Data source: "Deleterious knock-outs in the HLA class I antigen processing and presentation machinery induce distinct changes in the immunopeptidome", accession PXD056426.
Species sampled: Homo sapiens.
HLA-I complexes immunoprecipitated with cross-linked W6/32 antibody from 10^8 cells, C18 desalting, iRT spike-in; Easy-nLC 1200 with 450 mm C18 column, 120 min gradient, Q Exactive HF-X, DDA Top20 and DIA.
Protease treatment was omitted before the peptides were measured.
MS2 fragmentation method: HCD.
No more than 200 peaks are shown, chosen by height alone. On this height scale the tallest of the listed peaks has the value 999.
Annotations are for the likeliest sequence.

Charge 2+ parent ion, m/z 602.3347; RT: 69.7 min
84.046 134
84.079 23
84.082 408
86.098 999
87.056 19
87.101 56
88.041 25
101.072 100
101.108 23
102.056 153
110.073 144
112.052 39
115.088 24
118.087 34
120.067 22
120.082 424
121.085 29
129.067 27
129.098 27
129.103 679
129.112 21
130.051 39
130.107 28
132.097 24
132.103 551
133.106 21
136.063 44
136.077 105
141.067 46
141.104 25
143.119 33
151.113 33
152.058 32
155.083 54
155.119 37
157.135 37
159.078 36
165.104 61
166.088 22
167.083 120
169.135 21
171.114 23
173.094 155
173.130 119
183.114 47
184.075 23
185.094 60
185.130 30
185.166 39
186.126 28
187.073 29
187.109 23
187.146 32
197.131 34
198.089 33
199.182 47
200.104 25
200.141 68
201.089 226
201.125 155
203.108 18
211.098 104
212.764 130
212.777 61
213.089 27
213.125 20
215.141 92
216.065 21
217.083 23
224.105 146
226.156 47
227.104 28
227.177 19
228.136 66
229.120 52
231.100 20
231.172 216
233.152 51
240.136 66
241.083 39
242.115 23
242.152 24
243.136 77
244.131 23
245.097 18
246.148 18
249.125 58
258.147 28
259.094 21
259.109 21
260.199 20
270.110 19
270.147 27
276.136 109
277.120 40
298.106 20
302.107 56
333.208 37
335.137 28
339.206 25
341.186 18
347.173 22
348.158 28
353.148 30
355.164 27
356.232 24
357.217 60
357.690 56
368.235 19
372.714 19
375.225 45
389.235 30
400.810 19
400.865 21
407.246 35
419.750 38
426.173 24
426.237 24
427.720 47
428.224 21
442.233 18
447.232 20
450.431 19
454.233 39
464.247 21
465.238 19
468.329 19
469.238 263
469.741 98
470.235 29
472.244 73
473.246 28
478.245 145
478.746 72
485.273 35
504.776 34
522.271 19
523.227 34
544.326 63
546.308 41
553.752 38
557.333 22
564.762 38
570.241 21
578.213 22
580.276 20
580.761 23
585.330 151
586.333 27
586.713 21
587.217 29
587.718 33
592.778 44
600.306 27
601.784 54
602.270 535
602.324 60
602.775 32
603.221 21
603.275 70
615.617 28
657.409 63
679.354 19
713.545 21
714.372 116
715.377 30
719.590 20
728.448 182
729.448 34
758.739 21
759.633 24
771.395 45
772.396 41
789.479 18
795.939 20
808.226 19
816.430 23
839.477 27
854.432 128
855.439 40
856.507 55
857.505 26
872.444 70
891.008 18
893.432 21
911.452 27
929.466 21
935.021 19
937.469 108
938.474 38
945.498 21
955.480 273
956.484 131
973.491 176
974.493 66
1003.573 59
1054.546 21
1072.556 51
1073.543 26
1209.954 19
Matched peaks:
| m/z | ion |
|---|---|
| 132.103 | y1 |
| 231.172 | y2 |
| 258.147 | b2 |
| 357.217 | b3 |
| 472.244 | b4 |
| 585.330 | b5 |
| 714.372 | b6 |
| 357.690 | b6++ |
| 771.395 | b7 |
| 872.444 | b8 |
| 973.491 | b9 |
| 1072.556 | b10 |
| 240.136 | b2-H2O |
| 339.206 | b3-H2O |
| 454.233 | b4-H2O |
| 854.432 | b8-H2O |
| 427.720 | b8-H2O++ |
| 955.480 | b9-H2O |
| 478.245 | b9-H2O++ |
| 1054.546 | b10-H2O |
| 101.108 | a1 |
| 557.333 | a5 |
| 945.498 | a9 |
| 602.324 | parent++ |
| 84.046 | E-H2O immonium |
| 84.082 | K-NH3 immonium |
| 86.098 | L/I immonium |
| 88.041 | D immonium |
| 102.056 | E immonium |
| 87.101 | L/I immonium isotope |
| 133.106 | y1 isotope |
| 428.224 | b8-H2O++ isotope |
| 473.246 | b4 isotope |
| 478.746 | b9-H2O++ isotope |
| 586.333 | b5 isotope |
| 715.377 | b6 isotope |
| 772.396 | b7 isotope |
| 855.439 | b8-H2O isotope |
| 956.484 | b9-H2O isotope |
| 974.493 | b9 isotope |
| 1073.543 | b10 isotope |
Top hit: KEVDIEGTTVI (0.99)
Calculated monoisotopic mass: 1202.6394 Da; Precursor mass error: +12.8 ppm; Explained intensity: 36%; Measured neutral mass: 1202.655 Da; Residues whose order the peaks leave open: K1-E2